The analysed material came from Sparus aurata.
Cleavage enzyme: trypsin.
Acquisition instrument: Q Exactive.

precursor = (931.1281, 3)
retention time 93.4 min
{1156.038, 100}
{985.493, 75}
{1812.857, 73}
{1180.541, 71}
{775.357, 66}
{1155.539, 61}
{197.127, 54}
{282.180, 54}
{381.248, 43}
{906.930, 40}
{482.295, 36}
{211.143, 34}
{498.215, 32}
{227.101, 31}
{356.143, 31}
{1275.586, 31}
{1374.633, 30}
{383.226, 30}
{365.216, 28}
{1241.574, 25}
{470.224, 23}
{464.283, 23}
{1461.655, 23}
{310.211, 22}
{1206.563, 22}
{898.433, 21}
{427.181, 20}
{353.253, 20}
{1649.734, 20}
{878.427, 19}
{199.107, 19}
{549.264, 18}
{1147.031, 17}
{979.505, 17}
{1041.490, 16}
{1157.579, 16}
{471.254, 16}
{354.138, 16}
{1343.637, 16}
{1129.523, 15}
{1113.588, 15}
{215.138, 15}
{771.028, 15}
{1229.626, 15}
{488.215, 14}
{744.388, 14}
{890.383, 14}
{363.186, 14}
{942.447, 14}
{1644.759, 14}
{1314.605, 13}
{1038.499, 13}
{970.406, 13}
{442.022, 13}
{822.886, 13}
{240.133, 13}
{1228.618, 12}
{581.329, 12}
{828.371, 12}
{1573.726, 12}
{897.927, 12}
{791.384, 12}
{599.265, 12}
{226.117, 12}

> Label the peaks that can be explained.
y(3) at 363.186, y(4) at 549.264, y(6) at 775.357, y(8) at 985.493, y(9) at 1113.588, y(10) at 1228.618, y(11) at 1343.637, y(13) at 1573.726, y(14) at 1644.759, y(14)(2+) at 822.886, y(16) at 1812.857, y(16)(2+) at 906.930, y(17)(2+) at 942.447, y(21)(2+) at 1155.539, y(23)(2+) at 1241.574, b(2) at 197.127, b(3) at 310.211, b(4) at 381.248, b(5) at 482.295, b(10) at 979.505, y(16)-18(2+) at 897.927, y(21)-17(2+) at 1147.031, b(5)-18 at 464.283, b(25)-17(2+) at 1314.605, a(4) at 353.253, internal TP at 199.107, internal PI at 211.143, internal PE at 227.101, internal AAP at 240.133, internal PIA at 282.180, internal PEE at 356.143, internal PIAT at 383.226, internal PEEA at 427.181, internal PAATE at 470.224, internal PEEAA at 498.215, y(16)-18(2+) M+1 at 898.433, y(21)(2+) M+1 at 1156.038, y(10) M+1 at 1229.626

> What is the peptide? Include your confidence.
VPIATPEEAAPAATEDDKPLPEWSEK
P(correct): 99%

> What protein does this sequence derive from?
Spartin (SPART, A0A671VAP1), residues 350 to 375.

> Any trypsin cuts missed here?
The peptide contains none.

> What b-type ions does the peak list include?
b2, b3, b4, b5 and b10.